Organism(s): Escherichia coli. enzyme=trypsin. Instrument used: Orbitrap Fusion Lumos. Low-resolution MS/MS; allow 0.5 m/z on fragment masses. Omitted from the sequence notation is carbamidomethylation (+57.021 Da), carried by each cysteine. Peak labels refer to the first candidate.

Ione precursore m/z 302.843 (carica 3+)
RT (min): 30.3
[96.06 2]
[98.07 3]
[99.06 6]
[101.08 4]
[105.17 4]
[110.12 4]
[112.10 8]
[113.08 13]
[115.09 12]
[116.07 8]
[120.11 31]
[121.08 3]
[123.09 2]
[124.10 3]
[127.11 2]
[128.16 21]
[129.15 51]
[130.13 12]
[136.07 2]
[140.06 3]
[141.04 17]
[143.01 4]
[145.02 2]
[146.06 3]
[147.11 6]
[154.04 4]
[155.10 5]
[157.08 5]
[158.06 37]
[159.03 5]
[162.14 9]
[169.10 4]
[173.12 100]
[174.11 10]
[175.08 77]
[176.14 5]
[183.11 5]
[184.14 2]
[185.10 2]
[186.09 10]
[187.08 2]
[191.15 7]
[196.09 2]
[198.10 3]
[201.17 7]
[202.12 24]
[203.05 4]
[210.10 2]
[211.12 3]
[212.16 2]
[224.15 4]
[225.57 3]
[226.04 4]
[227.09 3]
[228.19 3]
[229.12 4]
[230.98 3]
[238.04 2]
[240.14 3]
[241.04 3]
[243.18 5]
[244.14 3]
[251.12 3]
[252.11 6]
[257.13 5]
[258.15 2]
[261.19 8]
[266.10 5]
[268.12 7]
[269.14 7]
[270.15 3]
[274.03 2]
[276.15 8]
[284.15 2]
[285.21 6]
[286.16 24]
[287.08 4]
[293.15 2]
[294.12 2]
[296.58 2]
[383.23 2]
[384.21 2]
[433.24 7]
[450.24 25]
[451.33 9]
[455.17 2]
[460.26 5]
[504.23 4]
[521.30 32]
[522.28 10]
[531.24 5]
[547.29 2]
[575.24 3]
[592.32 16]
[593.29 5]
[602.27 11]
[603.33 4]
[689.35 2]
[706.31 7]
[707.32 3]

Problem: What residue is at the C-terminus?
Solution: R, that is, arginine.

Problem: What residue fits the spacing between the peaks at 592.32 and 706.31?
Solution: The difference is 113.99, which corresponds to asparagine (N), residue mass 114.04.

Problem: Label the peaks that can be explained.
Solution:
mz,ion
173.12,a2
175.08,y1
158.06,b3(2+) or y1-NH3
521.30,y4
120.11,imm. F
450.24,y3
286.16,y2-NH3
592.32,y5
522.28,y4 13C
451.33,y3 13C
201.17,b2
706.31,y6
593.29,y5 13C
707.32,y6 13C

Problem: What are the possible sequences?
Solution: SINAAFKR
Conf.: very strong, 99%